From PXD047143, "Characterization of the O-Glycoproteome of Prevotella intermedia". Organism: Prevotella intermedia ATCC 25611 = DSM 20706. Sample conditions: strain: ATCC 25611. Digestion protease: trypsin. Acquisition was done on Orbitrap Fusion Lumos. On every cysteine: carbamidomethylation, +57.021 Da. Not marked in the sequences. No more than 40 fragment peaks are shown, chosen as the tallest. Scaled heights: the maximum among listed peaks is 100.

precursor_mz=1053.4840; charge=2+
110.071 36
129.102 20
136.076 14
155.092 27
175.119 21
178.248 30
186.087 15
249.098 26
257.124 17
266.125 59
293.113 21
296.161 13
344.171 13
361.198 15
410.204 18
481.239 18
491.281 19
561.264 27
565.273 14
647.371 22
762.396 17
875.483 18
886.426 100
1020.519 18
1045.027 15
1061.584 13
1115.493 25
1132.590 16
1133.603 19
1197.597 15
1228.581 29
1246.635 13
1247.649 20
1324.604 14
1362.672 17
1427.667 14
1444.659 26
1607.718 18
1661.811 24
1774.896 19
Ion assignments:
136.076	immonium Y
175.119	y1
257.124	int. ANA
296.161	b3-18
410.204	b4-18
481.239	b5-18
561.264	y4
886.426	y7
1115.493	y9
1228.581	y10
1444.659	y12
1607.718	y13
Potential peptides:
1. EIANAYSELNDPIDQEER (prob. 90%)
Modified residues: none; Calculated monoisotopic mass: 2104.9549 Da; Mass error: -0.7 ppm; Intensity explained: 36%; Cleavages seen: 7 of 17; Species: Prevotella intermedia; Precursor neutral mass: 2104.953 Da; Order taken from the database: E1-A5, S7-E8, N10-D11, P12-D14, Q15-E17